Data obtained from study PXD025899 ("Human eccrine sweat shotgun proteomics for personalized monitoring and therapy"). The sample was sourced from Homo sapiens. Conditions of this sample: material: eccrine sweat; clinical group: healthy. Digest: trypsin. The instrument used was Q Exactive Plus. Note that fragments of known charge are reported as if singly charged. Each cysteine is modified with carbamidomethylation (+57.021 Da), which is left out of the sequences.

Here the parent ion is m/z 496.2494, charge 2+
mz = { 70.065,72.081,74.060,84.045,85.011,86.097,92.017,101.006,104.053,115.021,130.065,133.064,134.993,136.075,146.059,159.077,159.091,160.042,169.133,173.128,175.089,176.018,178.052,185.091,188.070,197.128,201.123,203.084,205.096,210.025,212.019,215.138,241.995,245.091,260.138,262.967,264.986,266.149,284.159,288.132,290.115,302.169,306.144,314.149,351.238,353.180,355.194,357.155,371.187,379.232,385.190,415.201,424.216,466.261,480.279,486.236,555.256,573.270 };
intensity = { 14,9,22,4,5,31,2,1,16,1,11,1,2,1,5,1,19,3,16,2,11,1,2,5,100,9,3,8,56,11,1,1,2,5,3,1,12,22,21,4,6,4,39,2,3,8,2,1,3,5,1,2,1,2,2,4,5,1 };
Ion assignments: 205.096 y1, 306.144 y2, 86.097 immonium L/I, 74.060 immonium T, 266.149 int SPV-18, 284.159 int SPV, 159.091 immonium W, 104.053 immonium M, 169.133 int PV-28, 70.065 immonium P, 175.089 a2, 197.128 int PV, 72.081 immonium V, 203.084 b2, 290.115 b3, 555.256 b6-18, 185.091 int SP, 302.169 int SIT, 486.236 b5, 288.132 y2-18, 201.123 int SI, 355.194 int ASPV, 173.128 int SI-28, 573.270 b6, 159.077 int AS, 215.138 int IT
Best match: MASPVSITW (firm, 99%)
Modified residues: none | Monoisotopic mass: 990.4845 Da | Error: -0.2 ppm | Share of listed intensity explained: 62% | Protein match: Kallikrein-11 (KLK11, Q9UBX7) | Position in protein: 148-156 | Cleavage: one end was not made by the enzyme